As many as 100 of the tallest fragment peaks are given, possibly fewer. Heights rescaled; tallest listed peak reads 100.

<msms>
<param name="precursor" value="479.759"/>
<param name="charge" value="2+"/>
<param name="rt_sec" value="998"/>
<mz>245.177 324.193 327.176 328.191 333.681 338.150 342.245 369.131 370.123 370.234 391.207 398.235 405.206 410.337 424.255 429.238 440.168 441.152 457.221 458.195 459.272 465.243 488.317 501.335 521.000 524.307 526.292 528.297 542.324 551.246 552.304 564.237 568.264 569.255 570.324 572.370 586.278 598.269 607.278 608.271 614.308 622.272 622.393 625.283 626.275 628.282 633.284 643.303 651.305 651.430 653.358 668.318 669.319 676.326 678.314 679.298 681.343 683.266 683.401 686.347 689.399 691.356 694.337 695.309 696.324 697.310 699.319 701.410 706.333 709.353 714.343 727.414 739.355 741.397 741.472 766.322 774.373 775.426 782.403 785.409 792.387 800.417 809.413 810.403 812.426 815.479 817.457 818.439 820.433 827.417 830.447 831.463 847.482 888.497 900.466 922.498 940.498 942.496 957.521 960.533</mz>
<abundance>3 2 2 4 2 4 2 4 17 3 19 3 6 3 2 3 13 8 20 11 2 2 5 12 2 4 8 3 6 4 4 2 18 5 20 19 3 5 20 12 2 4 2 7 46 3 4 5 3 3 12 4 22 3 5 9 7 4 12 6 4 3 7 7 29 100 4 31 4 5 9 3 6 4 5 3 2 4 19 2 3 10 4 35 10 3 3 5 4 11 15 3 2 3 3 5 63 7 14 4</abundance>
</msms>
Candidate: QEEAKGALL (99%)
Elemental formula: C41H71N11O15 | Share of listed intensity explained: 49% | Backbone bonds with an ion: 8 of 8 | Source protein: Death-associated protein kinase 3 (DAPK3, O43293) | Position in protein: 396-404 | Organism: Homo sapiens | Precursor neutral mass: 957.503 Da
Assignments:
245.18  y2
501.34  y5
572.37  y6
701.41  y7
830.45  y8
458.20  b4
586.28  b5
643.30  b6
714.34  b7
827.42  b8
683.40  y7-H2O
812.43  y8-H2O
369.13  b3-H2O
370.12  b3-NH3
440.17  b4-H2O
441.15  b4-NH3
568.26  b5-H2O
569.26  b5-NH3
625.28  b6-H2O
626.28  b6-NH3
696.32  b7-H2O
697.31  b7-NH3
809.41  b8-H2O
810.40  b8-NH3
405.21  b8-H2O++
686.35  a7
328.19  int(AKGA)
831.46  y8 isotope

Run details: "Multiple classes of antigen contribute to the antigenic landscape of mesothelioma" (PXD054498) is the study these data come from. The sample material stems from Homo sapiens. Sample conditions: material: pleural effusion cells; clinical group: epithelioid malignant pleural mesothelioma; extract: HLA class I peptides (W6/32 immunoprecipitation). No digest: the peptides were measured without adding a protease. Instrument = Bruker Daltonics timsTOF series.